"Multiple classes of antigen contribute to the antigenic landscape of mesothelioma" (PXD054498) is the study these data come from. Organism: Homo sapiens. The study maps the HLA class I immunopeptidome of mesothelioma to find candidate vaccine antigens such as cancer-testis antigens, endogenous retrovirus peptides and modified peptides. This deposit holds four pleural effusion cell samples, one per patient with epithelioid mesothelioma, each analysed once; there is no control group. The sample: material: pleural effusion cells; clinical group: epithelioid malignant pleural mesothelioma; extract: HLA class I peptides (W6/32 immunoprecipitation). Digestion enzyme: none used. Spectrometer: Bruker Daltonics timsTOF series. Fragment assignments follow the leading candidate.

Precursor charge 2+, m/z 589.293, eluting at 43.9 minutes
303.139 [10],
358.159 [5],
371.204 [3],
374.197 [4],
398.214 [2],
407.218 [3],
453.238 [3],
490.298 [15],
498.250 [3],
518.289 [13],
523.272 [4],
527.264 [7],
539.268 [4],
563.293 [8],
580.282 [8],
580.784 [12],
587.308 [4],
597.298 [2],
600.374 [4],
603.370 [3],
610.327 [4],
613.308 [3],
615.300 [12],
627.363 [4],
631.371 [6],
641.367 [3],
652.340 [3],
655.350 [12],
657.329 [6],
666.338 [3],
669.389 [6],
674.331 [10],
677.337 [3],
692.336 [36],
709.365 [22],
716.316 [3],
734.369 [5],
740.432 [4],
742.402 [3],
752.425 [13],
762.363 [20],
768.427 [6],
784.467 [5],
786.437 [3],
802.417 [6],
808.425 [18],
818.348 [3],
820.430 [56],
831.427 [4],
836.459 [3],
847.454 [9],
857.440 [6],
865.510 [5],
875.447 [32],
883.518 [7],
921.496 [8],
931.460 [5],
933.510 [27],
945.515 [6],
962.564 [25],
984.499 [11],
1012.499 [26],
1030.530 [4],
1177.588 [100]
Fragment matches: 303.139 = y2 | 563.293 = y4 | 692.336 = y5 | 820.430 = y6 | 933.510 = y7 | 358.159 = b3 | 615.300 = b5 | 762.363 = b6 | 875.447 = b7 | 1012.499 = b8 | 398.214 = y3-H2O | 674.331 = y5-H2O | 802.417 = y6-H2O | 523.272 = y8-NH3++ | 857.440 = b7-H2O | 587.308 = a5 | 734.369 = a6 | 847.454 = a7 | 984.499 = a8 | 580.282 = parent-H2O++ | 580.784 = parent-NH3++ | 1177.588 = parent | 518.289 = internal IKEF | 527.264 = internal EFLH
Matches:
* DEIKEFLHF (0.99)
Modified residues: none; Intensity explained: 64%; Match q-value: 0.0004; Source protein: Lymphocyte antigen 75 (LY75, O60449); Protein's organism: Homo sapiens; Measured neutral mass: 1176.571 Da; Residues whose order the peaks leave open: D1-E2